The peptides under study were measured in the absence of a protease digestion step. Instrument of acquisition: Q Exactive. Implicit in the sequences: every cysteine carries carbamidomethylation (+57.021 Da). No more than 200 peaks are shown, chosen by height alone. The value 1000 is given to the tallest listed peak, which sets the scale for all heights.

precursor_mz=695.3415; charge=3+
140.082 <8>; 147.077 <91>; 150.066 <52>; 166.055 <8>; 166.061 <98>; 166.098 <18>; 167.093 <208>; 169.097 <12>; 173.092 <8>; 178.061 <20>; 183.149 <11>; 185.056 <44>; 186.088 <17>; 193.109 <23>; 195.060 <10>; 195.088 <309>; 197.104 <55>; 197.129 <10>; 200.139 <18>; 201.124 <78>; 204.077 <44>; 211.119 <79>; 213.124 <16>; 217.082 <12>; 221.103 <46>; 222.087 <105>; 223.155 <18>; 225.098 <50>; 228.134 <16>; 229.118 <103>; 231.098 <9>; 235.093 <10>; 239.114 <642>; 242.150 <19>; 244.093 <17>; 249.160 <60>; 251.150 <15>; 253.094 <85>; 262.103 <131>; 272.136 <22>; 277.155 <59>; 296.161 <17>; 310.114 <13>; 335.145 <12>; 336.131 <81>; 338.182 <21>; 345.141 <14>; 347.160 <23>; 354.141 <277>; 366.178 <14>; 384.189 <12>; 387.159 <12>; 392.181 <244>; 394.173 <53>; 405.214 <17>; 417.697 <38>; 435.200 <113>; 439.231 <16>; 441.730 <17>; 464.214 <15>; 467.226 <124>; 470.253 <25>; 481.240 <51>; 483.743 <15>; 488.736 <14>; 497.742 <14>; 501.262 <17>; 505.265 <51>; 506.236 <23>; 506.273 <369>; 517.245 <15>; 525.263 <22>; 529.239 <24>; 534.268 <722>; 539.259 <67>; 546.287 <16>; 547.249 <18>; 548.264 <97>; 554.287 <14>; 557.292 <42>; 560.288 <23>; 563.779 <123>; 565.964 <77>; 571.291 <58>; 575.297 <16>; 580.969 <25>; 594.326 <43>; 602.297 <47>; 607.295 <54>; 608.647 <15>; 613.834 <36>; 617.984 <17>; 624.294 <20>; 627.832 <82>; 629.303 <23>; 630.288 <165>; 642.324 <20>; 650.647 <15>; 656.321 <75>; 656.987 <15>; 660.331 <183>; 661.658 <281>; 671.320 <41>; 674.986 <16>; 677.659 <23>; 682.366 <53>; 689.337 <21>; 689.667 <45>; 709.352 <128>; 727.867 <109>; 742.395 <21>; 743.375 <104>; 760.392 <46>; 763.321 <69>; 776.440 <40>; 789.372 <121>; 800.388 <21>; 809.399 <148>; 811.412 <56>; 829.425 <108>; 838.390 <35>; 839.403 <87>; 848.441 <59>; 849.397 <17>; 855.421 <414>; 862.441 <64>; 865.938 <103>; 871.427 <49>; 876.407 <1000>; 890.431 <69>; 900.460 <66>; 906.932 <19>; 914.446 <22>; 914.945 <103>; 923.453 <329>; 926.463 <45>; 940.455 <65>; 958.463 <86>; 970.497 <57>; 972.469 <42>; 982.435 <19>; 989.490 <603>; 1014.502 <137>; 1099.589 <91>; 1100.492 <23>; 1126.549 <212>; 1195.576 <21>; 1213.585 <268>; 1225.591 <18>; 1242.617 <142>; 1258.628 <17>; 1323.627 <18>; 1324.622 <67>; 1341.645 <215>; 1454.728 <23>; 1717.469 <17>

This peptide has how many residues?
Number of residues: 17.

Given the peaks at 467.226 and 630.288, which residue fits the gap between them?
The residue mass of tyrosine (Y) is 163.063, which matches the gap of 163.062.

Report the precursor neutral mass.
That works out to 2083.003 Da: (m/z − 1.00728) × 3.

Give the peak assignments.
y4: 546.287
y5 +N: 660.331
y6 +E: 789.372
y7 +S: 876.407
y8 +I: 989.490
y9 +H: 1126.549
y9(2+): 563.779
y10 +S: 1213.585
y10(2+): 607.295
y11 +Q: 1341.645
y11(2+): 671.320
y12 +I: 1454.728
y12(2+): 727.867
y13(2+) +Y: 809.399
y14(2+) +L: 865.938
y15(2+) +D: 923.453
y16(3+) +H: 661.658
b2 +TH: 239.114
b3 +D: 354.141
b4 +L: 467.226
b5 +Y: 630.288
b6 +I: 743.375
b7 +Q: 871.427
b8 +S: 958.463
b9(2+) +H: 548.264
y5-H2O: 642.324
y8-NH3: 972.469
y10-H2O: 1195.576
y11-H2O: 1323.627
y11-NH3: 1324.622
y13-H2O(2+): 800.388
y15-H2O(2+): 914.446
y15-NH3(2+): 914.945
b2-H2O: 221.103
b3-H2O: 336.131
b8-H2O: 940.455
b9-H2O(2+): 539.259
b14-NH3(2+): 839.403
a2: 211.119
a4: 439.231
a5: 602.297
p-H2O(3+): 689.337
p-NH3(3+): 689.667
internal SH-CO: 197.104
internal IS: 201.124
internal SE: 217.082
internal HI-CO: 223.155
internal SH: 225.098
internal DL: 229.118
internal IQ: 242.150
internal EN: 244.093
internal LY-CO: 249.160
internal HI: 251.150
internal HD: 253.094
internal LY: 277.155
internal SHI: 338.182
internal HDL: 366.178
internal DLY: 392.181
internal YIQ: 405.214
internal DLYI: 505.265
internal HDLY: 529.239

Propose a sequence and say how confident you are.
{"THDLYIQSHISENREEI": "secure"}